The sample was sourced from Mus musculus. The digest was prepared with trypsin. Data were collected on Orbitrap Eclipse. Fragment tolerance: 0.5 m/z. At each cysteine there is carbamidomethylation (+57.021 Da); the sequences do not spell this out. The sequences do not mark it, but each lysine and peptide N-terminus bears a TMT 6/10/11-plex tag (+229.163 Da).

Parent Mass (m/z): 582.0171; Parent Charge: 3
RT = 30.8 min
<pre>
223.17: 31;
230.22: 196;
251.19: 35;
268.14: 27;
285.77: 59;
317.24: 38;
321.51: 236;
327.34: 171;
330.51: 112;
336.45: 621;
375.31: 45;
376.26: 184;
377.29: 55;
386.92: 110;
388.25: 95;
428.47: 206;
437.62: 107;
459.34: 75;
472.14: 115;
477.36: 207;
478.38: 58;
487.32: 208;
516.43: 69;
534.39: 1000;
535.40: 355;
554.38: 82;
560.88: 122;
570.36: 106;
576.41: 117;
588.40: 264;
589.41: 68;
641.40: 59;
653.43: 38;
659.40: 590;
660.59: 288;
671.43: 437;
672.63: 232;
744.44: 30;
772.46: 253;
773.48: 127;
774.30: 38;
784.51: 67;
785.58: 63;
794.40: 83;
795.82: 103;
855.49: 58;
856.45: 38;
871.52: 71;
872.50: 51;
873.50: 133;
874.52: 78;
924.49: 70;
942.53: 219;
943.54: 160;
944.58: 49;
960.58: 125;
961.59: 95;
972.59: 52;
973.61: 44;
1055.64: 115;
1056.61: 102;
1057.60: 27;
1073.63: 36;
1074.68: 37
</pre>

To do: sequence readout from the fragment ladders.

The precursor sits at m/z 582.0171 with charge 3+, so the neutral mass is 1743.029 Da.

y series, read from the C-terminus, starting from water plus a proton (19.018):
y1 376.26: +357.24 = K(+229.16)
y2 477.36: +101.10 = T
y3 534.39: +57.03 = G
y4 671.43: +137.04 = H
y5 784.51: +113.08 = L/I
y6 871.52: +87.01 = S
y7 972.59: +101.07 = T
Intact peptide (MH+) less the final y ion: 771.45 = unidentified residues

b series, reading in from the N-terminus, initial value a proton (1.007):
b1 317.24: +316.23 = S with the terminal +229.16
b2 388.25: +71.01 = A
b3 487.32: +99.07 = V
b4 588.40: +101.08 = T
b5 659.40: +71.00 = A
b6 772.46: +113.06 = L/I
b7 873.50: +101.04 = T
b8 960.58: +87.08 = S
b9 1073.63: +113.05 = L/I

The peptide comes out as SAVTALTSLHGTK, calculated mass 1743.030 Da. Caveat: nothing in these steps tells L from I.

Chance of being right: 99%
Annotated peaks: 317.24 -> b1, 336.45 -> y4++, 376.26 -> y1, 377.29 -> y1 13C, 386.92 -> b6++, 388.25 -> b2, 428.47 -> b7-H2O++, 437.62 -> b7++, 477.36 -> y2, 478.38 -> y2 13C, 487.32 -> b3, 516.43 -> y3-H2O, 534.39 -> y3, 535.40 -> y3 13C, 576.41 -> p-H2O+++, 588.40 -> b4, 589.41 -> b4 13C, 641.40 -> b5-H2O, 653.43 -> y4-H2O, 659.40 -> b5, 660.59 -> b5 13C, 671.43 -> y4, 672.63 -> y4 13C, 772.46 -> b6, 773.48 -> b6 13C, 784.51 -> y5, 855.49 -> b7-H2O, 856.45 -> b7-H2O 13C, 871.52 -> y6, 872.50 -> y6 13C, 873.50 -> b7, 874.52 -> b7 13C, 942.53 -> b8-H2O, 943.54 -> b8-H2O 13C, 960.58 -> b8, 961.59 -> b8 13C, 972.59 -> y7, 1055.64 -> b9-H2O, 1073.63 -> b9